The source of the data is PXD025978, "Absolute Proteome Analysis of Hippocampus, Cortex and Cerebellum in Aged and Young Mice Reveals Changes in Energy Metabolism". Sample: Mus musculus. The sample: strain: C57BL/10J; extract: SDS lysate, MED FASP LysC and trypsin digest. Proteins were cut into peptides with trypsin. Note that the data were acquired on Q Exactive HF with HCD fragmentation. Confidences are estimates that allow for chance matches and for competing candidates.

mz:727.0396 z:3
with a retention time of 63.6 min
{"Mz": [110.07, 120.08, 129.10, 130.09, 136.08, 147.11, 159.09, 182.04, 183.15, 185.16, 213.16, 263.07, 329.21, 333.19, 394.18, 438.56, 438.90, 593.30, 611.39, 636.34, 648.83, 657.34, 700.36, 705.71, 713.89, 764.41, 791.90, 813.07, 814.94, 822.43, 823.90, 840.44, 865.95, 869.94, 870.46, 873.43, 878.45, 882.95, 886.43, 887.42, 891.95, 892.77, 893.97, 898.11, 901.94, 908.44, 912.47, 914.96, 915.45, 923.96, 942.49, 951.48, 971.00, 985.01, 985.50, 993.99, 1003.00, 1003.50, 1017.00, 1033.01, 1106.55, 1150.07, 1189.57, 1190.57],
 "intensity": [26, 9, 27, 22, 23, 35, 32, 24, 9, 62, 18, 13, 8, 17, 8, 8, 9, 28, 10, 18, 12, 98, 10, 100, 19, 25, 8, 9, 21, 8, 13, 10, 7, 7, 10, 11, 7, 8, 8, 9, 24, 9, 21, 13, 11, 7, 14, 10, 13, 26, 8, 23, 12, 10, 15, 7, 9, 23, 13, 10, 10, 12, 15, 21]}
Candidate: SM[Oxidation]LFQRELRPNEEVTWK
Probability: 0.90
Theoretical neutral mass: 2178.0892 Da; Bond coverage: 5 of 16; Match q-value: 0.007; Species: Mus musculus; Precursor neutral mass: 2178.097 Da; Stretches of unproven order: S1-E7, L8-E13
Matched peaks:
imm. F 120.08
y1-H2O 129.10
y1-NH3 130.09
y1 147.11
imm. W 159.09
y2 333.19
y10++ 636.34
parent-CH4SO+++ 705.71
b13++ 823.90
b14++ 873.43
y7-H2O 887.42
b7 908.44
b15-H2O++ 914.96
b15-NH3++ 915.45
b15++ 923.96
b8-H2O 1003.50
b16++ 1017.00